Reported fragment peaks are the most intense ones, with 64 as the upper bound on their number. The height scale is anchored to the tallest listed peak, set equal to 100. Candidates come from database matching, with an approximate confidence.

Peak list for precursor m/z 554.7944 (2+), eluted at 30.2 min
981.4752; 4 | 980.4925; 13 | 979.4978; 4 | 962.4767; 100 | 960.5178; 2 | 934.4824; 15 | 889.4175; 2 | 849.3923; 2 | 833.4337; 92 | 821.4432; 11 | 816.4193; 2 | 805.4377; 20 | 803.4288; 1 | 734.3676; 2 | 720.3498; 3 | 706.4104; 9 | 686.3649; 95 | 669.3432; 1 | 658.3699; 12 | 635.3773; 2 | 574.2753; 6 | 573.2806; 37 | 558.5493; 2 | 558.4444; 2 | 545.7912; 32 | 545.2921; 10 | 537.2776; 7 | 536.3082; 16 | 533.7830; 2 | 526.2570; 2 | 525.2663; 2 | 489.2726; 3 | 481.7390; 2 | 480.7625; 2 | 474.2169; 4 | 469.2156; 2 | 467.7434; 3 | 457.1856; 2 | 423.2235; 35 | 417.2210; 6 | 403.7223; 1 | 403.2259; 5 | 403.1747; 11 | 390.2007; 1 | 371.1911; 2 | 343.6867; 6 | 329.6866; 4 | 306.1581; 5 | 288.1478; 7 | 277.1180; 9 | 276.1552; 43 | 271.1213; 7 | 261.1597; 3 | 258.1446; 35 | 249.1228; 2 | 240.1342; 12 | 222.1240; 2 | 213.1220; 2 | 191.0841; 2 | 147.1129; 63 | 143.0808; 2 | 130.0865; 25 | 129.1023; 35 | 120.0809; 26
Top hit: MRDAVLFEK
Confidence: high
Modified residues: none
Chemical formula: C49H81N13O14S
Intensity explained: 88%
Observed mass: 1107.574 Da
What each peak is:
981.4752; 4 <?> | 980.4925; 13 <?> | 979.4978; 4 <?> | 962.4767; 100 <b8> | 960.5178; 2 <y8-NH3> | 934.4824; 15 <a8> | 889.4175; 2 <?> | 849.3923; 2 <?> | 833.4337; 92 <b7> | 821.4432; 11 <y7> | 816.4193; 2 <?> | 805.4377; 20 <a7> | 803.4288; 1 <y7-H2O> | 734.3676; 2 <?> | 720.3498; 3 <?> | 706.4104; 9 <y6> | 686.3649; 95 <b6> | 669.3432; 1 <b6-NH3> | 658.3699; 12 <a6> | 635.3773; 2 <y5> | 574.2753; 6 <?> | 573.2806; 37 <b5> | 558.5493; 2 <?> | 558.4444; 2 <?> | 545.7912; 32 <parent-H2O^2> | 545.2921; 10 <?> | 537.2776; 7 <?> | 536.3082; 16 <y4> | 533.7830; 2 <?> | 526.2570; 2 <?> | 525.2663; 2 <?> | 489.2726; 3 <y8^2> | 481.7390; 2 <b8^2> | 480.7625; 2 <y8-NH3^2> | 474.2169; 4 <b4> | 469.2156; 2 <?> | 467.7434; 3 <?> | 457.1856; 2 <b4-NH3> | 423.2235; 35 <y3> | 417.2210; 6 <b7^2> | 403.7223; 1 <?> | 403.2259; 5 <?> | 403.1747; 11 <b3> | 390.2007; 1 <internal LFE> | 371.1911; 2 <?> | 343.6867; 6 <b6^2> | 329.6866; 4 <?> | 306.1581; 5 <?> | 288.1478; 7 <b2> | 277.1180; 9 <internal FE> | 276.1552; 43 <y2> | 271.1213; 7 <b2-NH3> | 261.1597; 3 <internal LF> | 258.1446; 35 <y2-H2O> | 249.1228; 2 <internal FE-CO> | 240.1342; 12 <?> | 222.1240; 2 <?> | 213.1220; 2 <?> | 191.0841; 2 <?> | 147.1129; 63 <y1> | 143.0808; 2 <?> | 130.0865; 25 <y1-NH3> | 129.1023; 35 <y1-H2O> | 120.0809; 26 <imm. F>

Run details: Conditions of this sample: run type: standard. Fragmentation technique: HCD. Origin: chemical peptide synthesis.